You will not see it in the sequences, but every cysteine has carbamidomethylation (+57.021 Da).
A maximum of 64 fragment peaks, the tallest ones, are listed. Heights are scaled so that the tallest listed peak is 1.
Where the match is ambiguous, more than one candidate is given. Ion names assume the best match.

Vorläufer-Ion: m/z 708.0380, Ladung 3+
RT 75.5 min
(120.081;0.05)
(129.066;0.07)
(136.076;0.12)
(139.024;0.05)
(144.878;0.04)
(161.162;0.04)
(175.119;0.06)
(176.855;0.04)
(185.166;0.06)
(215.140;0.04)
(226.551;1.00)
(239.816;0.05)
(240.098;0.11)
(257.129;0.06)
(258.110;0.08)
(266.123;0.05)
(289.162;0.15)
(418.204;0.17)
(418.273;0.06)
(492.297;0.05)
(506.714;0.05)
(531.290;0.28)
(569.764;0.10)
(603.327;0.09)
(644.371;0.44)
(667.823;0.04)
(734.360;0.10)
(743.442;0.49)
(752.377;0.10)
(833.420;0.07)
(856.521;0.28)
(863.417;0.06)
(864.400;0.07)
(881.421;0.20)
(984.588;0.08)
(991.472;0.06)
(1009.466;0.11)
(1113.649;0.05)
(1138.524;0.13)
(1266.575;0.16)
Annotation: y1 = 175.12, y2 = 289.16, y3 = 418.20, y4 = 531.29, y5 = 644.37, y6 = 743.44, y7 = 856.52, y8 = 984.59, b6 = 752.38, b7 = 881.42, b8 = 1009.47, b9 = 1138.52, b9 2+ = 569.76, b10 = 1266.58, b5-H2O = 603.33, b6-H2O = 734.36, b7-H2O = 863.42, b7-NH3 = 864.40, b8-H2O = 991.47, a2 = 215.14, internal EQ-H2O = 240.10, internal EQ = 258.11, internal HQ = 266.12, internal LLHQ = 492.30
Proposed peptides: {"ELLHQMEQEQIVLLENR": "very strong, 99%"}
Mods: none
Elemental formula: C91H152N26O30S
Precursor error: +1.6 ppm
Intensity explained: 65%
Backbone bonds with an ion: 11 of 16

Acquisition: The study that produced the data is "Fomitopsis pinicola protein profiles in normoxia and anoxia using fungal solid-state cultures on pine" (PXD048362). The sample was sourced from Fomitopsis pinicola. For digestion, trypsin was used. The data come from Orbitrap Exploris 480.